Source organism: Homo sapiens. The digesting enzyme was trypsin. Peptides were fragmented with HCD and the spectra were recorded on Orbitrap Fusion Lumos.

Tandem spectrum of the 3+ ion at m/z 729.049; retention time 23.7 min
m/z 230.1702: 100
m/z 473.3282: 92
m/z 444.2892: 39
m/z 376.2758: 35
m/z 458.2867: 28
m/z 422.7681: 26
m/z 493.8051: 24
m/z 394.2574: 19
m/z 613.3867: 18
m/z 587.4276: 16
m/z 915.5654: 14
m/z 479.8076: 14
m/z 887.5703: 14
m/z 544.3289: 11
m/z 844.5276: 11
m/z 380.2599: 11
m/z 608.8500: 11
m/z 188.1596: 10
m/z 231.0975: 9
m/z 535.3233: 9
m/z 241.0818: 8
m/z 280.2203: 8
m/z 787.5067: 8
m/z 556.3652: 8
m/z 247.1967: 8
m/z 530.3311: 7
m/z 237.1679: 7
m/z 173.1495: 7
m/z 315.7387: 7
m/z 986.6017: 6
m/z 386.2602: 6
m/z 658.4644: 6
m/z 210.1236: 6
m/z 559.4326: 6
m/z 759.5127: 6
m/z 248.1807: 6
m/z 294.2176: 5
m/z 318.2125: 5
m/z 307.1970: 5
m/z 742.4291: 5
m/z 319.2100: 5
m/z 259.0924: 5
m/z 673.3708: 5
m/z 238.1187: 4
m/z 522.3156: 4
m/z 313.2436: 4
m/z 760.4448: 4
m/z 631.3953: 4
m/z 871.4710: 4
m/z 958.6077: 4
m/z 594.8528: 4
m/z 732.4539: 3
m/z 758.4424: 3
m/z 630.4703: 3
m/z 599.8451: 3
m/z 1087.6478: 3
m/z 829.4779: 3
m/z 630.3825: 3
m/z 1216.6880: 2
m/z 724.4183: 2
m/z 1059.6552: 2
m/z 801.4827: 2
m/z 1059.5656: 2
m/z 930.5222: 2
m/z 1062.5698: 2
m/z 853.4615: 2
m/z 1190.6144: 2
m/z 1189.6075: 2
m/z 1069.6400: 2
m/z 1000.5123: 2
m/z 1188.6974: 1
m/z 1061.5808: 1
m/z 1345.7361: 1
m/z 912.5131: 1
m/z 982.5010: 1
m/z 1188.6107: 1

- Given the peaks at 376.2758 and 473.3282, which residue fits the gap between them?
  Gap 97.0524: proline (P), residue mass 97.0528.

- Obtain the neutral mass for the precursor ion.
  That works out to 2184.125 Da: (m/z − 1.00728) × 3.

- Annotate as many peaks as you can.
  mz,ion
376.2758,y1 +K[TMT6plex]
473.3282,y2 +P
237.1679,y2(2+)
587.4276,b1 +[TMT6plex]-K[TMT6plex]
294.2176,b1(2+)
658.4644,b2 +A
787.5067,b3 +E
394.2574,b3(2+)
844.5276,b4 +G
422.7681,b4(2+)
915.5654,b5 +A
458.2867,b5(2+)
986.6017,b6 +A
493.8051,b6(2+)
1087.6478,b7 +T
544.3289,b7(2+)
1216.6880,b8 +E
608.8500,b8(2+)
1345.7361,b9 +E
673.3708,b9(2+)
556.3652,y3-H3PO4
613.3867,y4-H3PO4
307.1970,y4-H3PO4(2+)
742.4291,y5-H3PO4
871.4710,y6-H3PO4
1000.5123,y7-H3PO4
1069.6400,b7-H2O
535.3233,b7-H2O(2+)
599.8451,b8-H2O(2+)
559.4326,a1
630.4703,a2
759.5127,a3
887.5703,a5
958.6077,a6
1059.6552,a7
1188.6974,a8
231.0975,int. TE
241.0818,int. EE-H2O
259.0924,int. EE
230.1702,tag ion

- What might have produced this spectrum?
  [TMT6plex]-K[TMT6plex]AEGAATEEEGT[Phospho]PK[TMT6plex]
Probability: 99%
Other contenders: none

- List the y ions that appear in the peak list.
  y1 and y2.

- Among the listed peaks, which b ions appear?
  b1, b2, b3, b4, b5, b6, b7, b8 and b9.

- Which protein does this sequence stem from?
  Brain acid soluble protein 1 (BASP1, P80723), residues 25 to 38.